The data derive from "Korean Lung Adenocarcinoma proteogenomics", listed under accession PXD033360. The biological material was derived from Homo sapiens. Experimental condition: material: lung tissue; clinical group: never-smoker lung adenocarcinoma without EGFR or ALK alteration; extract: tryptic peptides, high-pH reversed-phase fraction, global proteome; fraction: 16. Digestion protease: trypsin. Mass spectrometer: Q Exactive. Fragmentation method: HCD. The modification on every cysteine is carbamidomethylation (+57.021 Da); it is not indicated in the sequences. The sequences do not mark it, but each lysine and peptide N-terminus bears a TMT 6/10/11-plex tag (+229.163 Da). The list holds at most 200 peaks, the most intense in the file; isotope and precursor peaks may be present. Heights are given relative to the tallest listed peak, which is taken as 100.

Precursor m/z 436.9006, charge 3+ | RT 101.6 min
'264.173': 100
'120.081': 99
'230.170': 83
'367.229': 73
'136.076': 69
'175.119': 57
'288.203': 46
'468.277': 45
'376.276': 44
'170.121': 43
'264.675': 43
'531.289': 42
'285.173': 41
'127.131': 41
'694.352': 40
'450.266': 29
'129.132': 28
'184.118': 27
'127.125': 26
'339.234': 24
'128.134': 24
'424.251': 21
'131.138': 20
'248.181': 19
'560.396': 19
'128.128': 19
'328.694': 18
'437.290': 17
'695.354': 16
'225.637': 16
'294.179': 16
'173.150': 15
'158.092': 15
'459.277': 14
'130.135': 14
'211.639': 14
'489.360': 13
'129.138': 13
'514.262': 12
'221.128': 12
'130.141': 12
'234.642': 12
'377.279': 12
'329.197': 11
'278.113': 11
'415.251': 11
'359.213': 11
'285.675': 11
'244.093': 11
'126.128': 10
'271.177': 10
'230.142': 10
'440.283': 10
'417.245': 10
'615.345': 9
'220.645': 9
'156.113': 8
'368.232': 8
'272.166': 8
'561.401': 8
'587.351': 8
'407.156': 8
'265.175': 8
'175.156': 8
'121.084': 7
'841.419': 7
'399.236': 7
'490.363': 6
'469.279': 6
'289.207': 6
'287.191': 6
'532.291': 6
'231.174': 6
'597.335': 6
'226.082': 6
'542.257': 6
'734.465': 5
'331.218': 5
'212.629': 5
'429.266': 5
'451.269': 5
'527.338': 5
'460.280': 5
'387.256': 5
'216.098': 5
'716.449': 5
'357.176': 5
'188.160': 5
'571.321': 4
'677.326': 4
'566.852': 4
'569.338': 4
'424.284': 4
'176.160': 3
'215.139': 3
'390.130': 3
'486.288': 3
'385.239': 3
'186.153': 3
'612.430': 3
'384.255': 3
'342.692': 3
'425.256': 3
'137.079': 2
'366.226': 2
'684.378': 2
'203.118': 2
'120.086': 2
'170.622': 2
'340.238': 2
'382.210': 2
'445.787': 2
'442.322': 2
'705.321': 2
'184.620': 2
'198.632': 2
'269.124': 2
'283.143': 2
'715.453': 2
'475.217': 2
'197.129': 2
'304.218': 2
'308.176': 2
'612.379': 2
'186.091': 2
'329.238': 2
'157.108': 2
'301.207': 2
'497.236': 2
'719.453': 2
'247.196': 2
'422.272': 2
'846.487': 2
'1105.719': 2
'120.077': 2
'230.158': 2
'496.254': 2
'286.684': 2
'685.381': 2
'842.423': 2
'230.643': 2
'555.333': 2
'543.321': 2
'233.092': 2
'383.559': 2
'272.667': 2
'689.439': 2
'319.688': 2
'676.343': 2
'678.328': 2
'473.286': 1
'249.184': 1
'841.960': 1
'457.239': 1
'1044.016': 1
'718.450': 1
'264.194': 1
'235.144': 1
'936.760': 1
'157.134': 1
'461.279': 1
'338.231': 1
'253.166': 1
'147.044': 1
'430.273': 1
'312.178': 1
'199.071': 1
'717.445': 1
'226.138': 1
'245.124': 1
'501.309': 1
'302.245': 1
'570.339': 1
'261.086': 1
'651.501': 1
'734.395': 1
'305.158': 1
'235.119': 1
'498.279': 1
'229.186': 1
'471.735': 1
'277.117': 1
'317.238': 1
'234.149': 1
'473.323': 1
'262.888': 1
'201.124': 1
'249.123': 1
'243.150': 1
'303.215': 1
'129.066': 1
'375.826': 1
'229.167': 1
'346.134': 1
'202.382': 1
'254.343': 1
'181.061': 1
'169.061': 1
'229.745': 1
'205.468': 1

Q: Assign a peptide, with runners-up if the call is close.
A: {"HTFYNELR": "very high"}

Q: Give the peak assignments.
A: 120.081 -> immonium F | 121.084 -> immonium F isotope | 126.128 -> tag reporter | 127.125 -> tag reporter | 127.131 -> tag reporter | 128.128 -> tag reporter | 128.134 -> tag reporter | 129.132 -> tag reporter | 129.138 -> tag reporter | 130.135 -> tag reporter | 130.141 -> tag reporter | 131.138 -> tag reporter | 136.076 -> immonium Y | 137.079 -> immonium Y isotope | 157.108 -> y1-H2O | 158.092 -> y1-NH3 | 175.119 -> y1 | 184.118 -> b1++ | 184.620 -> b1++ isotope | 216.098 -> internal NE-CO | 221.128 -> internal TF-CO | 225.637 -> b2-H2O++ | 226.082 -> internal NE-H2O | 226.138 -> b2-H2O++ isotope | 230.170 -> cleaved tag | 231.174 -> cleaved tag isotope | 234.642 -> b2++ | 235.144 -> b2++ isotope | 244.093 -> internal NE | 249.123 -> internal TF | 271.177 -> y2-NH3 | 278.113 -> internal YN | 288.203 -> y2 | 289.207 -> y2 isotope | 308.176 -> b3++ | 339.234 -> a1 | 340.238 -> a1 isotope | 357.176 -> internal NEL | 367.229 -> b1 | 368.232 -> b1 isotope | 399.236 -> y3-H2O | 407.156 -> internal YNE | 417.245 -> y3 | 440.283 -> a2 | 450.266 -> b2-H2O | 451.269 -> b2-H2O isotope | 468.277 -> b2 | 469.279 -> b2 isotope | 471.735 -> y7++ | 514.262 -> y4-NH3 | 531.289 -> y4 | 532.291 -> y4 isotope | 587.351 -> a3 | 597.335 -> b3-H2O | 615.345 -> b3 | 676.343 -> y5-H2O | 677.326 -> y5-NH3 | 678.328 -> y5-NH3 isotope | 694.352 -> y5 | 695.354 -> y5 isotope | 841.419 -> y6 | 842.423 -> y6 isotope